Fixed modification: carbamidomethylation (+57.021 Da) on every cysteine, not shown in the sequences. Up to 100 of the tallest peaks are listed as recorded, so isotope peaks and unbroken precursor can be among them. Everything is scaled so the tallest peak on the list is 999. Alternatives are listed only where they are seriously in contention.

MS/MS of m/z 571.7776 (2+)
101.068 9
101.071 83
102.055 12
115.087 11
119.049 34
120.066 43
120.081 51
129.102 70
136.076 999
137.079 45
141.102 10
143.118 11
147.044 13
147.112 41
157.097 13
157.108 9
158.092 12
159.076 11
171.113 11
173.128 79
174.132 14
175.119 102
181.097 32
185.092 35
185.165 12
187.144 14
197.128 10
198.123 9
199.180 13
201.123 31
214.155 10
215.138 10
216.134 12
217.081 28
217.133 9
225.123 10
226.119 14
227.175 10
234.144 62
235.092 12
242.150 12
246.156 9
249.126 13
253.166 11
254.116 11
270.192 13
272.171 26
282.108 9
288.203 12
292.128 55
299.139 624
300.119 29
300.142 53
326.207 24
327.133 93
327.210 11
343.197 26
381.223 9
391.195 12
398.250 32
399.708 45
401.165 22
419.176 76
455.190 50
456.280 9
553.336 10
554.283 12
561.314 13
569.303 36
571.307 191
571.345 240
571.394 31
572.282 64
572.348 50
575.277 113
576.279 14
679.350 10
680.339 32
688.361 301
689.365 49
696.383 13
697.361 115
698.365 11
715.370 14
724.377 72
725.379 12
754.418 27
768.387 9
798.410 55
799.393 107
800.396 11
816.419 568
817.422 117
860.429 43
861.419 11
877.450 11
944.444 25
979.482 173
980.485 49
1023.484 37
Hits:
1. YYQLRPSDT - 0.99
Modifications: none
Formula: C51H75N13O17
Monoisotopic mass: 1141.5404 Da
Mass error: +0.2 ppm
Cleavages seen: 7 of 8
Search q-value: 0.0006
Species: Stylophora pistillata
Neutral mass: 1141.541 Da
Specificity: one end was not made by the enzyme
Order not fixed by the main ion series: P6-S7
Labelled peaks: [(101.07, "immonium Q"), (102.06, "y1-H2O"), (120.07, "y1"), (136.08, "immonium Y"), (137.08, "immonium Y isotope"), (157.10, "int. PS-CO"), (185.09, "int. PS"), (214.16, "int. QL-CO"), (217.08, "y2-H2O"), (235.09, "y2"), (242.15, "int. QL"), (270.19, "int. LR"), (282.11, "int. PSD-H2O"), (292.13, "int. YQ"), (299.14, "a2"), (300.12, "int. PSD"), (300.14, "a2 isotope"), (327.13, "b2"), (398.25, "int. QLR"), (399.71, "y7-H2O²⁺"), (401.17, "y4-H2O"), (419.18, "y4"), (455.19, "b3"), (561.31, "int. YQLR"), (575.28, "y5"), (576.28, "y5 isotope"), (688.36, "y6"), (689.37, "y6 isotope"), (696.38, "a5"), (724.38, "b5"), (725.38, "b5 isotope"), (798.41, "y7-H2O"), (799.39, "y7-NH3"), (800.40, "y7-NH3 isotope"), (816.42, "y7"), (817.42, "y7 isotope"), (979.48, "y8"), (980.49, "y8 isotope"), (1023.48, "b8")]

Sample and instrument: Proteolytic enzyme: trypsin. The instrument in this experiment was Q Exactive HF.